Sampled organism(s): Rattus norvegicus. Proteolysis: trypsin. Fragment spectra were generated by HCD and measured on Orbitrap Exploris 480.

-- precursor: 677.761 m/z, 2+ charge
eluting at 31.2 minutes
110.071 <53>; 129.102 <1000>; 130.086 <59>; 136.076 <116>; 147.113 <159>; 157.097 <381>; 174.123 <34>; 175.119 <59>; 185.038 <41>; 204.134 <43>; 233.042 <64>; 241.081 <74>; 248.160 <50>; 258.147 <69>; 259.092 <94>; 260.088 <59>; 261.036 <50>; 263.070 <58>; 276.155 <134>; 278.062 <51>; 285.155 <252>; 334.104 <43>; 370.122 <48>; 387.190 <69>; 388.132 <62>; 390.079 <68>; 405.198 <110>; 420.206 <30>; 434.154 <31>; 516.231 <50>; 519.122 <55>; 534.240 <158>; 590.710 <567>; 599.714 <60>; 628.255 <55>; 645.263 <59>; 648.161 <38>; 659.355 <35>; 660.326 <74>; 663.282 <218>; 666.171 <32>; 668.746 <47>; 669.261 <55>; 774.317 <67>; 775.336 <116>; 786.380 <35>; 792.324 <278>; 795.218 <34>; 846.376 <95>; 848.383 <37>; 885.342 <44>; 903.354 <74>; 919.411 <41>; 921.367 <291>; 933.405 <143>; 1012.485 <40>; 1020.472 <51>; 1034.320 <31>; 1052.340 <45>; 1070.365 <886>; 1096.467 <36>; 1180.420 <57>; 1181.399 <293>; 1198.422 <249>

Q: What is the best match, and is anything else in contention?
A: GVQC[Methylthio]EEEEEEK (almost certain)

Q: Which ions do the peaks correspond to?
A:
| m/z | ion |
|---|---|
| 129.102 | a2 |
| 130.086 | y1-NH3 |
| 147.113 | y1 |
| 157.097 | b2 |
| 241.081 | int. EE-H2O |
| 258.147 | y2-H2O |
| 259.092 | int. EE |
| 276.155 | y2 |
| 278.062 | int. QC[Methylthio] |
| 285.155 | b3 |
| 370.122 | int. EEE-H2O |
| 387.190 | y3-H2O |
| 388.132 | int. EEE |
| 405.198 | y3 |
| 434.154 | b4 |
| 516.231 | y4-H2O |
| 534.240 | y4 |
| 590.710 | y9-H2O++ |
| 599.714 | y9++ |
| 663.282 | y5 |
| 774.317 | y6-H2O |
| 792.324 | y6 |
| 903.354 | y7-H2O |
| 921.367 | y7 |
| 1070.365 | y8 |
| 1180.420 | y9-H2O |
| 1181.399 | y9-NH3 |
| 1198.422 | y9 |